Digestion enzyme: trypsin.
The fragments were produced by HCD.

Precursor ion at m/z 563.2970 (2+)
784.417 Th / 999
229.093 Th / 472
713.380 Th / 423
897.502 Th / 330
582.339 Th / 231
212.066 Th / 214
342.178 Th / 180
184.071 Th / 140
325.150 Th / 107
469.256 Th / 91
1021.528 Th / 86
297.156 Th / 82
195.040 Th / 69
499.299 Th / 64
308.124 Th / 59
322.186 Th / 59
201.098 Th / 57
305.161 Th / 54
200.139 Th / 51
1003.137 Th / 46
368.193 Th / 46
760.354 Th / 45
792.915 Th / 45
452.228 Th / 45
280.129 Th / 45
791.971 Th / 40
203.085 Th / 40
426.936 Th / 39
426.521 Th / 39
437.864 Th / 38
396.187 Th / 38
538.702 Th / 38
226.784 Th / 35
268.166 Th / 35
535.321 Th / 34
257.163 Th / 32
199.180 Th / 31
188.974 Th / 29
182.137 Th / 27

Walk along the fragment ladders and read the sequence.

The 2+ precursor at m/z 563.2970 corresponds to a neutral mass of 1124.579 Da.

Here is the y series, read from the C-terminus and starting from water plus a proton (19.018):
y2 322.186: +303.168 = a gap that could be F + R
y3 469.256: +147.070 = F
y4 582.339: +113.083 = L/I
y5 713.380: +131.041 = M
y6 784.417: +71.037 = A
y7 897.502: +113.085 = L/I
Gap from the last y ion to MH+: 228.08 = a gap that could be M + P, or N + N

Reading from the N-terminal end, the b series starts at a proton (1.007):
b2 229.093: +228.086 = a gap that could be M + P, or N + N
b3 342.178: +113.085 = L/I

The steps fix (228.086 Da)LAMLF(303.168 Da), where a mass stands for residues that they leave open. Read L as L or I.

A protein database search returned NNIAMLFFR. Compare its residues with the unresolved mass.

228.086 Da is NN, whose residues add up to 228.086.
303.168 Da is FR, whose residues add up to 303.170.
The peptide's calculated mass is 1124.580 Da.

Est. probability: 99%
Annotated peaks:
201.098	a2
203.085	internal-AM
212.066	b2-NH3
229.093	b2
305.161	y2-NH3
322.186	y2
325.150	b3-NH3
342.178	b3
396.187	b4-NH3
452.228	y3-NH3
469.256	y3
582.339	y4
713.380	y5
784.417	y6
897.502	y7